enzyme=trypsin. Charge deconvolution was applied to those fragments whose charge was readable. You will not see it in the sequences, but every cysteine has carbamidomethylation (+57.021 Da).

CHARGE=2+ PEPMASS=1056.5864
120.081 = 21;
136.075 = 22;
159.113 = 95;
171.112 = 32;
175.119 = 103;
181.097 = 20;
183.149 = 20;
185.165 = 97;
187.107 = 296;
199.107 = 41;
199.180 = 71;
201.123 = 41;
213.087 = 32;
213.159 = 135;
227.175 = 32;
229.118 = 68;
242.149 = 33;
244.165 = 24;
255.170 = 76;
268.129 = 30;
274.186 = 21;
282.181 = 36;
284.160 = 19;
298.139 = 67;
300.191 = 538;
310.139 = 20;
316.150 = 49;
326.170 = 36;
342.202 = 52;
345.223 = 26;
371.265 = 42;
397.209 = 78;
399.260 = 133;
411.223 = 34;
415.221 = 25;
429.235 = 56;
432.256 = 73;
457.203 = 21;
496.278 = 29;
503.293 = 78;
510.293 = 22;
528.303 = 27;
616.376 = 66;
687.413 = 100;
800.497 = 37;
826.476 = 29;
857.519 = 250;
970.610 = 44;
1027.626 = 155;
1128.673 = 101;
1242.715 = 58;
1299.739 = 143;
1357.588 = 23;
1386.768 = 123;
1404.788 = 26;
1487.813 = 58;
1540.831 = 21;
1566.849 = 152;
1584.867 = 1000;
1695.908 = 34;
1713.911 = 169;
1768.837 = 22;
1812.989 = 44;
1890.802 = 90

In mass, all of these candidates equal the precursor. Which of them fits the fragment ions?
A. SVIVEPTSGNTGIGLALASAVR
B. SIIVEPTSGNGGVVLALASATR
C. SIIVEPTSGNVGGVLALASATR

It's A: SVIVEPTSGNTGIGLALASAVR. Ion matches (b and y): 23 for A, 2 for B and 2 for C.

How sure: 99%
What each peak is:
159.113 → a2
171.112 → internal GI
175.119 → y1
181.097 → internal PT-H2O
185.165 → internal VI-CO
187.107 → b2
199.107 → internal PT
201.123 → internal VE-CO
213.159 → internal VI
229.118 → internal VE
242.149 → internal GLA
274.186 → y2
282.181 → b3-H2O
300.191 → b3
326.170 → internal VEP
342.202 → internal IVE
345.223 → y3
371.265 → a4
399.260 → b4
432.256 → y4
457.203 → internal PTSGN
503.293 → y5
510.293 → b5-H2O
528.303 → b5
616.376 → y6
687.413 → y7
800.497 → y8
857.519 → y9
970.610 → y10
1027.626 → y11
1128.673 → y12
1242.715 → y13
1299.739 → y14
1386.768 → y15
1487.813 → y16
1566.849 → y17-H2O
1584.867 → y17
1695.908 → y18-H2O
1713.911 → y18
1812.989 → y19